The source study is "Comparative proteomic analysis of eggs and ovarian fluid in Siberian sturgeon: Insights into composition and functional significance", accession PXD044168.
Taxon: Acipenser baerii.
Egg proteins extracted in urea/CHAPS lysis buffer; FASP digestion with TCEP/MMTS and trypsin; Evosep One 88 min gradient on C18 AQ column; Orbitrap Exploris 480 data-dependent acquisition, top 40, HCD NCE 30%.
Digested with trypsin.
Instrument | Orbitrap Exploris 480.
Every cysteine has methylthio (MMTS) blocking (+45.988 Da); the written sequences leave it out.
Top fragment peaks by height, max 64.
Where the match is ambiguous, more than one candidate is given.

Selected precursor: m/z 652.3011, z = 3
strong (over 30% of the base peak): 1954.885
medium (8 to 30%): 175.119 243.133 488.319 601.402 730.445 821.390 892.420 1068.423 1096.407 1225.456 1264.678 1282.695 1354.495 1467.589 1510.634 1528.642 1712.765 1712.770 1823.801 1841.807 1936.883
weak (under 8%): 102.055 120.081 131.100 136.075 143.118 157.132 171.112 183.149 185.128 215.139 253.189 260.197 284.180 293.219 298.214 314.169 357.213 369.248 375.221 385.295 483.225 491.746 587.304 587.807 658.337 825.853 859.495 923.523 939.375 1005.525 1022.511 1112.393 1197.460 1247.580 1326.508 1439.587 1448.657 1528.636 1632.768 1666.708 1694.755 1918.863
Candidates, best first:
#1 LEALPCQQEEELLSLR with a calcium ion in place of two protons (+37.947 Da); the site is not settled, probability 0.90
Precursor neutral mass: 1953.881 Da
Peak labels: 102.055 imm E; 157.132 internal-AL-CO; 175.119 y1+; 185.128 internal-AL; 215.139 a2+; 243.133 b2+; 314.169 b3+; 357.213 y6-NH3++; 488.319 y4+; 601.402 y5+; 730.445 y6+; 859.495 y7+; 1096.407 b9+; 1197.460 a10+; 1225.456 b10+; 1326.508 a11+; 1354.495 b11+; 1439.587 a12+; 1467.589 b12+; 1510.634 y12-H2O+; 1528.642 y12+; 1694.755 y14-H2O+; 1712.765 y14+; 1823.801 y15-H2O+; 1841.807 y15+; 1954.885 precursor+